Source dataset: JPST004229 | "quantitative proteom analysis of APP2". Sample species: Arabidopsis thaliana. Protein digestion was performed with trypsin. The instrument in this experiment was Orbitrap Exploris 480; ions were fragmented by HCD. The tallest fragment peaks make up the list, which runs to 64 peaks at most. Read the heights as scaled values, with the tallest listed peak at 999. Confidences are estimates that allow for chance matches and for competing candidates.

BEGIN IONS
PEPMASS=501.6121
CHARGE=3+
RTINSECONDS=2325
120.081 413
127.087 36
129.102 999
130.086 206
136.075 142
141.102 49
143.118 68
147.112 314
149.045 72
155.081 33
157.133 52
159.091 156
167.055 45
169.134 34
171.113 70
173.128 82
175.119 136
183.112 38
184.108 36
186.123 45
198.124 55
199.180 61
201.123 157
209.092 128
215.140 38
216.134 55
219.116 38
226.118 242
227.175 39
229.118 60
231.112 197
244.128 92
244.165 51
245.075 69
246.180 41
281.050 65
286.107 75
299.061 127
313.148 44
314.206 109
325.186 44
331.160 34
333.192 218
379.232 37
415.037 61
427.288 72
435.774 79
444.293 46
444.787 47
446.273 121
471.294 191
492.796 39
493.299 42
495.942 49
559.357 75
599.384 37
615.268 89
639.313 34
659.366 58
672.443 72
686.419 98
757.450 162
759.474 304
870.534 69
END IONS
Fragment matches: 120.08 is immonium F; 129.10 is y1-H2O; 130.09 is y1-NH3; 147.11 is y1; 246.18 is y2; 325.19 is internal-PQV; 379.23 is y7++; 435.77 is y8++; 471.29 is y4; 495.94 is parent-NH3+++; 599.38 is y5; 615.27 is b5-H2O; 686.42 is y6; 757.45 is y7; 870.53 is y8
Proposed peptide: QFEDILASKPQVK, 99%
PTMs: none | Elemental formula: C68H111N17O21 | Calculated monoisotopic mass: 1501.8140 Da | Explained intensity: 41% | Cleavages seen: 7 of 12 | Precursor neutral mass: 1501.814 Da
Further peaks fit a co-eluting peptide: DKSIILWK [z=2] - 244.13 is b2; 331.16 is b3; 333.19 is y2; 446.27 is y3; 559.36 is y4; 672.44 is y5; 759.47 is y6